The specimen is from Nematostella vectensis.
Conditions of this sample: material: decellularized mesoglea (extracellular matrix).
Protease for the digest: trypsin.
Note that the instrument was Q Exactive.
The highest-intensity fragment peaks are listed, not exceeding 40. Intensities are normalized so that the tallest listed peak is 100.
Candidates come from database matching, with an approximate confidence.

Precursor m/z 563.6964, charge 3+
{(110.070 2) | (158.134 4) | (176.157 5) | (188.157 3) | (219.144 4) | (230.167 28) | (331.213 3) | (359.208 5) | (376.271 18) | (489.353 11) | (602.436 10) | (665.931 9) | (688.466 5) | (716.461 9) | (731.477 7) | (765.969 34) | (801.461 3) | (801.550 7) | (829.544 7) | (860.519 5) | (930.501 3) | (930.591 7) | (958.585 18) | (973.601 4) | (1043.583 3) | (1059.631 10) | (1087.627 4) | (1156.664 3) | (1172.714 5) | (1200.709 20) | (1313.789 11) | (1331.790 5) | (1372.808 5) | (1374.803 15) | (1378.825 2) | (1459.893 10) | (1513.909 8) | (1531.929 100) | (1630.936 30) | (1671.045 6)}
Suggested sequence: [+229.1629]-EK[+229.1629]IEELLK[+229.1629]
How sure: 0.99
Modifications: a TMT 6/10/11-plex tag on the N-terminus, a TMT 6/10/11-plex tag on K2 and a TMT 6/10/11-plex tag on K8; Molecular formula: C69[13C]12H140N13[15N]3O21; Calculated monoisotopic mass: 1688.0693 Da; Mass error: -1.1 ppm; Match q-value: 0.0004
Fragment annotation: {"230.167": "whole tag", "331.213": "a1", "359.208": "b1", "376.271": "y1", "489.353": "y2", "602.436": "y3", "665.931": "y7++", "688.466": "a2", "716.461": "b2", "731.477": "y4", "801.550": "a3", "829.544": "b3", "860.519": "y5", "930.591": "a4", "958.585": "b4", "973.601": "y6", "1059.631": "a5", "1087.627": "b5", "1172.714": "a6", "1200.709": "b6", "1313.789": "b7"}